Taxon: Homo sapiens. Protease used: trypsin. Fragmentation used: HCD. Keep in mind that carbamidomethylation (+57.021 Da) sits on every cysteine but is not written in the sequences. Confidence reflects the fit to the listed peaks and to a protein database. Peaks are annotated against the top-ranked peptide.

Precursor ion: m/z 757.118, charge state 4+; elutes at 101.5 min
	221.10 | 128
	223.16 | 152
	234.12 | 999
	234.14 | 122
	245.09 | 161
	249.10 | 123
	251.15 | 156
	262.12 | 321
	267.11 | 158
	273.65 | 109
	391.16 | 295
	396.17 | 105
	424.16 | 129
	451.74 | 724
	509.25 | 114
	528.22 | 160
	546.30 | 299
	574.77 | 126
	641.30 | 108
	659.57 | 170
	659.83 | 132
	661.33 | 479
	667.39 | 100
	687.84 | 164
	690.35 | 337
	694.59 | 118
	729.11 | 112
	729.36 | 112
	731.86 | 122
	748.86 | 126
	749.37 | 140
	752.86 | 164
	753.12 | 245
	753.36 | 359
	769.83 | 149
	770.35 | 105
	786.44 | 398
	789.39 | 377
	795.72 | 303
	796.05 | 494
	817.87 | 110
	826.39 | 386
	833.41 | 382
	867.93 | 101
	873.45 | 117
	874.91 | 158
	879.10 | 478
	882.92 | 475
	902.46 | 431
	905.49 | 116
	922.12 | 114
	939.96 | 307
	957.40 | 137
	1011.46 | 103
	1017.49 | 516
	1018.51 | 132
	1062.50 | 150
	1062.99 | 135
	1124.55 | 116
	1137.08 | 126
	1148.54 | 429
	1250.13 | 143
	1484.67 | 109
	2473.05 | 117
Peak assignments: {"y4": 546.30, "y4++": 273.65, "y5 +D": 661.33, "y6 +Q": 789.39, "y7 +L": 902.46, "y7++": 451.74, "y8 +D": 1017.49, "y8++": 509.25, "y9 +M": 1148.54, "y9++": 574.77, "y16+++": 690.35, "y19+++ +NSD": 795.72, "y20+++ +L": 833.41, "y21+++ +H": 879.10, "y21++++": 659.57, "y22+++ +E": 922.12, "b2 +NF": 262.12, "b3 +E": 391.16, "b4 +H": 528.22, "b5 +L": 641.30, "b8 +NSD": 957.40, "b12++": 769.83, "b14++ +LL": 882.92, "b17++ +LMD": 1062.50, "b2-NH3": 245.09, "b13-NH3++": 817.87, "a2": 234.12, "parent-NH3++++": 752.86, "internal HL-CO": 223.16, "internal EH-H2O": 249.10, "internal HL": 251.15, "internal EH": 267.11, "y21++++ isotope": 659.83, "parent-NH3++++ isotope": 753.12, "y19+++ isotope": 796.05}
Peptide call: NFEHLNSDFDRYLLLMDLQDRNEK (confident, 99%)
Formula: C132H201N37O43S
Theoretical neutral mass: 3024.4400 Da
Share of listed intensity explained: 69%
Cleavages seen: 13 of 23
Source protein: NADP-dependent malic enzyme (ME1, P48163)
Organism: Homo sapiens
Precursor neutral mass: 3024.443 Da